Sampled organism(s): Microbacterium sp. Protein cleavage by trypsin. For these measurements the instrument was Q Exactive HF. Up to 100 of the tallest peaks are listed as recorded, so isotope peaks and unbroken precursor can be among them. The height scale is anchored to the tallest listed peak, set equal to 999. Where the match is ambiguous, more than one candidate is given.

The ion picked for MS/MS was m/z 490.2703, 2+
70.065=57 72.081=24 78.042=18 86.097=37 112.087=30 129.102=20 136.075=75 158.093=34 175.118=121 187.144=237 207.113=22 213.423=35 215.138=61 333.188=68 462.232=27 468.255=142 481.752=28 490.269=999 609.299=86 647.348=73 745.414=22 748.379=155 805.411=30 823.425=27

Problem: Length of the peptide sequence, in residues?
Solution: Residue count: 8.

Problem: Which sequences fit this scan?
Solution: TIRFETGR (confidence 0.99)

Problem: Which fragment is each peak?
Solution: 175.118: y(1) | 333.188: y(3) | 462.232: y(4) | 609.299: y(5) | 215.138: b(2) | 647.348: b(5) | 805.411: b(7) | 158.093: y(1)-NH3 | 748.379: y(6)-NH3 | 187.144: a(2) | 481.752: parent-NH3 2+ | 490.269: parent 2+ | 86.097: imm. L/I | 112.087: imm. R-NH3

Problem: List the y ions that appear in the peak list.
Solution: y1, y3, y4 and y5.

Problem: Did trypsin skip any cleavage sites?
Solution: Total missed: 1 (after R3).

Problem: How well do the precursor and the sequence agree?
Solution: Theory gives m/z 490.2696; the error is then +1.4 ppm.

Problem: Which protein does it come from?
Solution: Polyribonucleotide nucleotidyltransferase (pnp, A0A147F1T9, Microbacterium testaceum), residues 22 to 29 (not unique: other genes encoding it, 1).